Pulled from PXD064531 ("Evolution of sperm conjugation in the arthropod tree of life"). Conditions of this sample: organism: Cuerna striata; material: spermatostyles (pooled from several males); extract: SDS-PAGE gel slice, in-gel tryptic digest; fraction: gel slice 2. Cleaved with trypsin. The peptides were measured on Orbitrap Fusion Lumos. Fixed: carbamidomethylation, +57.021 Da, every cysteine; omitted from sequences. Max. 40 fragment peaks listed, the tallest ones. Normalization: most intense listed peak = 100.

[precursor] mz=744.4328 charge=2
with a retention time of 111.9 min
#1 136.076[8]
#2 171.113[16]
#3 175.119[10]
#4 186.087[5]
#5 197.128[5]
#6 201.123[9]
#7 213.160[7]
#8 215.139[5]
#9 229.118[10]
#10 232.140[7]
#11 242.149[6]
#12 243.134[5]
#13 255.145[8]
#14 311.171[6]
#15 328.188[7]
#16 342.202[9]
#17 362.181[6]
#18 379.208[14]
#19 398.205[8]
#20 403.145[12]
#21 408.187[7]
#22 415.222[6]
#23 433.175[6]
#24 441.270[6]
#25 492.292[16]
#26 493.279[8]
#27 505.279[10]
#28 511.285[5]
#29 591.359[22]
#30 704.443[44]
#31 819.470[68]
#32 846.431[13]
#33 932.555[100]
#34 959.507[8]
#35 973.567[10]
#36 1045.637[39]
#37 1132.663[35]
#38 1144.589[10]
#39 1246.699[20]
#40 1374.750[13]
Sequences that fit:
1. LGANSLLDIVIFGR (very high, 99%)
Modified residues: none
Calculated mass: 1486.8508 Da
Mass error: +0.2 ppm
Share of listed intensity explained: 72%
Backbone bonds with an ion: 12 of 13
Precursor neutral mass: 1486.851 Da
Residues the ladder does not order: L1-G2
Identified fragments: 175.119 -> y1 | 232.140 -> y2 | 379.208 -> y3 | 492.292 -> y4 | 591.359 -> y5 | 704.443 -> y6 | 819.470 -> y7 | 932.555 -> y8 | 1045.637 -> y9 | 1132.663 -> y10 | 171.113 -> b2 | 242.149 -> b3 | 362.181 -> y3-NH3 | 186.087 -> int. AN | 201.123 -> int. SL | 213.160 -> int. IV | 229.118 -> int. LD | 328.188 -> int. DIV | 342.202 -> int. LLD | 441.270 -> int. LDIV